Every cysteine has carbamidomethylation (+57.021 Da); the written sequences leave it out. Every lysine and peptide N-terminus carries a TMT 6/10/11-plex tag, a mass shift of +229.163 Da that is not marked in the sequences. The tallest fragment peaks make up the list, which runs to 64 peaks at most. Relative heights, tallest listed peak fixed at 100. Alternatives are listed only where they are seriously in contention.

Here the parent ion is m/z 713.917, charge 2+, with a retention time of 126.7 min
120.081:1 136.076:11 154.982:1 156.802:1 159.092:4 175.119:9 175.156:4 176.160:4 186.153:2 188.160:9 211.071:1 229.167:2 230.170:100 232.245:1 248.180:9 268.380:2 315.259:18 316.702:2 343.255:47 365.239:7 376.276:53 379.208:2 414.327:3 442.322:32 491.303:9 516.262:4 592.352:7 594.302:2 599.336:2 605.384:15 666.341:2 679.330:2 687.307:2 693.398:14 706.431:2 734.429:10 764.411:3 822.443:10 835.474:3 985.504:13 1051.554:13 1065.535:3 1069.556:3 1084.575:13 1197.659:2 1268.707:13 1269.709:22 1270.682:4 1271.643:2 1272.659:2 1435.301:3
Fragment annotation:
  376.28 y1+
  491.30 y2+
  592.35 y3+
  693.40 y4+
  822.44 y5+
  985.50 y6+
  1084.58 y7+
  343.26 b1+
  442.32 b2+
  605.38 b3+
  734.43 b4+
  835.47 b5+
  1051.55 b7+
  315.26 a1+
  414.33 a2+
  706.43 a4+
  136.08 immonium Y
  230.17 intact tag
Shortlist:
- LVYETTDK (0.99)
Monoisotopic mass: 1425.8121 Da
Matched intensity: 73%
From protein: Anterior gradient protein 2 homolog (AGR2, O95994)
Protein positions: 109-116
Precursor neutral mass: 1425.819 Da
Cleavage: one end was not made by the enzyme

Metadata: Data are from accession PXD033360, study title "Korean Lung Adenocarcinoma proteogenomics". The sample originates from Homo sapiens. Proteins were proteolysed with trypsin. Fragmentation was carried out by HCD, with Q Exactive as the instrument.